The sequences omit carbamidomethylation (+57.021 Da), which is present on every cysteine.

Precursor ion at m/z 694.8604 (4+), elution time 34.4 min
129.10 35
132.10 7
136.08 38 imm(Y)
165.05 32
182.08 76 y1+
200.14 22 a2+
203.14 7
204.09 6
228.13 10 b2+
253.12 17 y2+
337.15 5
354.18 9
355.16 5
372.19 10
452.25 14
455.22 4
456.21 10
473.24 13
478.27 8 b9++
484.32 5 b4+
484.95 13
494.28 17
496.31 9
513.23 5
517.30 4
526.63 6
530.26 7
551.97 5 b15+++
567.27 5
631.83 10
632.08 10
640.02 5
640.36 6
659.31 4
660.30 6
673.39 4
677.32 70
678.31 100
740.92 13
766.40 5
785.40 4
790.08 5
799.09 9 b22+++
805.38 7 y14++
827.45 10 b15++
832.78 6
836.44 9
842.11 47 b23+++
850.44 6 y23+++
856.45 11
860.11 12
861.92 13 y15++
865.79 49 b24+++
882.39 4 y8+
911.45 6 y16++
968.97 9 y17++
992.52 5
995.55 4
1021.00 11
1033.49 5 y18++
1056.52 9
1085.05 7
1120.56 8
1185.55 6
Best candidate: NLKKGAVEDVISRNEIQGRSAEEAY, probability 99%
Modifications: none
Calculated mass: 2775.4151 Da
Mass error: -0.9 ppm
Protein: NF-kappa-B-repressing factor (NKRF, O15226)
Location: 521-545
Taxon: Homo sapiens
Precursor neutral mass: 2775.412 Da
Residues the ladder does not order: N1-L2, G5-V7, S12-E15, I16-Q17, G18-E22

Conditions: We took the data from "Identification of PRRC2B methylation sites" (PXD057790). Derived from Homo sapiens. Recorded for this sample: strain: HEK 293T; extract: chymotrypsin digest. Digestion of the proteins employed chymotrypsin. Spectra from Q Exactive, fragmentation method HCD.